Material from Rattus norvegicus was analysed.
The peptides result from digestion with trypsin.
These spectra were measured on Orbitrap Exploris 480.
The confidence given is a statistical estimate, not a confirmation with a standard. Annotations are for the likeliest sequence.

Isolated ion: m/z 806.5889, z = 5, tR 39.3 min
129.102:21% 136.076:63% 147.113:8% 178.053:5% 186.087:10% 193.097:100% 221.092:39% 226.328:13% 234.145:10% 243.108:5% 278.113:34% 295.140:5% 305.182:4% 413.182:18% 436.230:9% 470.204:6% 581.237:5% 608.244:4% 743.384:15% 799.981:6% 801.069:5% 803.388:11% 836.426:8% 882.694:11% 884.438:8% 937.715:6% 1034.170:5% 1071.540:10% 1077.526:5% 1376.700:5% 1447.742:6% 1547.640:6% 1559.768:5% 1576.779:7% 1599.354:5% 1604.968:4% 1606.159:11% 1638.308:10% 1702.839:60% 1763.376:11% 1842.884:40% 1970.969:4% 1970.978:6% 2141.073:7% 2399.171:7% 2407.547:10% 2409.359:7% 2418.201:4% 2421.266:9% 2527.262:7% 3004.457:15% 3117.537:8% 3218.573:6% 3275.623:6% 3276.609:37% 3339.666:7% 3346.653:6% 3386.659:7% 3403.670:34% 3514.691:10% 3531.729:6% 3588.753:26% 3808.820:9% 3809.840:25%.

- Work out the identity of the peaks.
  147.113 = y1 +K; 234.145 = y2 +S; 305.182 = y3 +A; 1376.700 = y13; 1447.742 = y14 +A; 1576.779 = y15 +E; 1842.884 = y17 +HE; 1970.978 = y18 +K; 2141.073 = y20 +GI; 2527.262 = y24; 3004.457 = y28; 3117.537 = y29 +L; 3218.573 = y30 +T; 3275.623 = y31 +G; 1638.308 = y31++; 3346.653 = y32 +A; 3403.670 = y33 +G; 3531.729 = y34 +Q; 3588.753 = y35 +G; 3808.820 = y37 +GY; 221.092 = b2 +GY; 278.113 = b3 +G; 129.102 = y1-H2O; 1559.768 = y15-NH3; 3339.666 = y33-CH4SO; 3386.659 = y33-NH3; 3514.691 = y34-NH3; 608.244 = b6-H2O; 193.097 = a2; 186.087 = internal-GQ; 243.108 = internal-GQG; 136.076 = immonium Y; 3809.840 = y37 M+1

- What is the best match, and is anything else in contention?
  GYGYGQGAGTLSM[Oxidation]DKGESLGIKHEEAPGHRPTTNPNASK
Certainty: 0.99
Next best: none found

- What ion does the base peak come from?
  Assignment for m/z 193.097: a2, i.e. the first 2 residues (GY), charge 1+, minus CO.

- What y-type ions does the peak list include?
  y1, y2, y3, y13, y14, y15, y17, y18, y20, y24, y28, y29, y30, y31, y32, y33, y34, y35 and y37.

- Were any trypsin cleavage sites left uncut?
  The count is 2, after K15 and K22.

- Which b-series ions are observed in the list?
  b2 and b3.